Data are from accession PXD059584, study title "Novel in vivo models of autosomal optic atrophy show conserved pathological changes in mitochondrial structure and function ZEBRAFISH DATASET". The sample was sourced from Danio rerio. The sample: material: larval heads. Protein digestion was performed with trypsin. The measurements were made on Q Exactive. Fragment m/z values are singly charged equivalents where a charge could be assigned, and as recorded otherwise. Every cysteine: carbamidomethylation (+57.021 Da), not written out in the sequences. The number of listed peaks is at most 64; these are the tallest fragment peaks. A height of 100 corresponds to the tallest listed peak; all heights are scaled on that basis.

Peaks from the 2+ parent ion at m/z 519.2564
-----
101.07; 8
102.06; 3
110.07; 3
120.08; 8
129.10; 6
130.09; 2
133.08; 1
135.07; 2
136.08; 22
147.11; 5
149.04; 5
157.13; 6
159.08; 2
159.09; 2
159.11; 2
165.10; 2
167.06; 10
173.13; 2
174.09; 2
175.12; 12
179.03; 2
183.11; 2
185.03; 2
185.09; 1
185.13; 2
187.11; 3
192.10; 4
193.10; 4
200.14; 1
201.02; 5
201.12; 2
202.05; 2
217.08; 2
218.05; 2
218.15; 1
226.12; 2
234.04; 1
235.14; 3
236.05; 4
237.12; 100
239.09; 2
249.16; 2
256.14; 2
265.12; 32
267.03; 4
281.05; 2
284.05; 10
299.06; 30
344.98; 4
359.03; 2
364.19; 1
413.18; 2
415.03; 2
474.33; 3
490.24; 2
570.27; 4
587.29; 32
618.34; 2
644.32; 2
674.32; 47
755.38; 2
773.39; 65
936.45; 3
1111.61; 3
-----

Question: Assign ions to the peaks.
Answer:
102.06: imm. E
136.08: imm. Y
159.09: imm. W
159.11: int. VS-CO
175.12: y1
185.09: int. SP
187.11: int. VS
237.12: a2
265.12: b2
364.19: b3
413.18: int. PWE
490.24: y3
570.27: y4-NH3
587.29: y4
674.32: y5
755.38: y6-H2O
773.39: y6
936.45: y7

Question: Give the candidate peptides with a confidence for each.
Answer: TYVSPWER
Certainty: confident, 99%

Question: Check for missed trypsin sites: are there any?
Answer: There are none.

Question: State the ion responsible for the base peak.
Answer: For m/z 237.12, the assignment is a2: the first 2 residues (TY), charge 1+, minus CO.

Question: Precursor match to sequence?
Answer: With a calculated m/z of 519.2562, the error comes to +0.4 ppm.

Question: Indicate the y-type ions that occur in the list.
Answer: y1, y3, y4, y5, y6 and y7.